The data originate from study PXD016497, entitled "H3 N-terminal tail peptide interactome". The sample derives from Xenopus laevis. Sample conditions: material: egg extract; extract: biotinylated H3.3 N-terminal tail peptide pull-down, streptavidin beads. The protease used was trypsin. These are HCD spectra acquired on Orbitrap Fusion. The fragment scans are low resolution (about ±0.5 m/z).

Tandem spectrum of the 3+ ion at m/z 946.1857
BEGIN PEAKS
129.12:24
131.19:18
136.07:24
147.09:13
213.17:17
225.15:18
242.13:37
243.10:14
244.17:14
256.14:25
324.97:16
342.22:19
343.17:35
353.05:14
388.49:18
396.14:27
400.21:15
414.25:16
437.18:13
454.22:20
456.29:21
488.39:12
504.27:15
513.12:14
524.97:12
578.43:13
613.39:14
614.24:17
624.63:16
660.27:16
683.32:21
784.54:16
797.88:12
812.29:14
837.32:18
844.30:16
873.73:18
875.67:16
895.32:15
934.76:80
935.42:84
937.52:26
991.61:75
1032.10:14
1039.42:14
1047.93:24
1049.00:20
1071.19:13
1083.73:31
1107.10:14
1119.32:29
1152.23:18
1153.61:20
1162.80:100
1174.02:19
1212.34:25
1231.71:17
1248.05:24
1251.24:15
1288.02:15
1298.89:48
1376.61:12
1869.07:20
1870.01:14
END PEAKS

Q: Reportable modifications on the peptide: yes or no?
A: No, none.

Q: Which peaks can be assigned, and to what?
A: 129.12: y1-H2O, 147.09: y1, 225.15: b2-NH3, 242.13: b2, 343.17: b3, 396.14: b4-H2O, 414.25: b4, 513.12: b5, 837.32: b9-H2O, 875.67: y8, 935.42: y17^2, 991.61: y18^2, 1032.10: b20^2, 1047.93: y19^2, 1083.73: y20^2, 1119.32: y21^2, 1153.61: y22-H2O^2, 1162.80: y22^2, 1212.34: y23^2, 1231.71: y11, 1248.05: y24^2, 1869.07: y17, 1870.01: y17 iso1

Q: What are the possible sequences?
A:
1. IQTAVSAALLPLQDALNKNTGAEELQK (confidence 99%)

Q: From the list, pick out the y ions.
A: y1, y8, y11, y17, y18, y19, y20, y21, y22, y23 and y24.

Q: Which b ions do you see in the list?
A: b2, b3, b4, b5 and b20.

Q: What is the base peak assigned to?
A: Peak m/z 1162.80 -> y22^2: the last 22 residues (SAALLPLQDALNKNTGAEELQK), charge 2+.